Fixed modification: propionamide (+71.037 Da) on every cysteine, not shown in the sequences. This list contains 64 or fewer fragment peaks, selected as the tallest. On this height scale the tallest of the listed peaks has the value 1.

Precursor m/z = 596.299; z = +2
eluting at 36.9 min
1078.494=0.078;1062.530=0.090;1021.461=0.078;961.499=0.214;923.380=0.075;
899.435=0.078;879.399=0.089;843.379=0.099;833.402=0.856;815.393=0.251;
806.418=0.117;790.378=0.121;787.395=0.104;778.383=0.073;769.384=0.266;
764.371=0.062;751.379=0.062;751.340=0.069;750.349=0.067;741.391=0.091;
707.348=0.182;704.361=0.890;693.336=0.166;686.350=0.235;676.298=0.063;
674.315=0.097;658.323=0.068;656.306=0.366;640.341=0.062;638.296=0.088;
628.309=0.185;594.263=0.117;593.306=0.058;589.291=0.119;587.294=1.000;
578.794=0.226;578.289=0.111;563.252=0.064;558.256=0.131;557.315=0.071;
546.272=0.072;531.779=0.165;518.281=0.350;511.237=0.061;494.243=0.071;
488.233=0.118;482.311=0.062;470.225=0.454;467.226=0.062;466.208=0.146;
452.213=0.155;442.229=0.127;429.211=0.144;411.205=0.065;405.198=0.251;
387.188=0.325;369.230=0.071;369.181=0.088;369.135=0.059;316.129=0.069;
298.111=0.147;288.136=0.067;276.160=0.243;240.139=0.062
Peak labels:
ion	m/z
y2	276.160
y3	405.198
y4	518.281
y5	704.361
y6	833.402
y7	961.499
y8	1062.530
y8 2+	531.779
b4	488.233
b5	674.315
b6	787.395
y3-H2O	387.188
y5-H2O	686.350
y6-H2O	815.393
b4-H2O	470.225
b5-H2O	656.306
b6-H2O	769.384
precursor-H2O 2+	587.294
int. EW-CO	288.136
int. EW	316.129
int. EWI-H2O	411.205
int. EWI	429.211
int. EWIE	558.256
First choice: ETKEWIEEK
Posterior probability: 99%
PTMs: none; Formula: C53H82N12O19; Theoretical neutral mass: 1190.5819 Da; Matched intensity: 63%; Bond coverage: 7 of 8; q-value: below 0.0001; Peptide ends: one end was not made by the enzyme; Order taken from the database: E8-K9

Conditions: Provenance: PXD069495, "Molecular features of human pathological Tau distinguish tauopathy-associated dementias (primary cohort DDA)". Sample species: Homo sapiens. Sample details: material: cerebral cortex; clinical group: Alzheimer disease; extract: sarkosyl-insoluble fraction. The protease here was trypsin. Instrument: timsTOF Pro.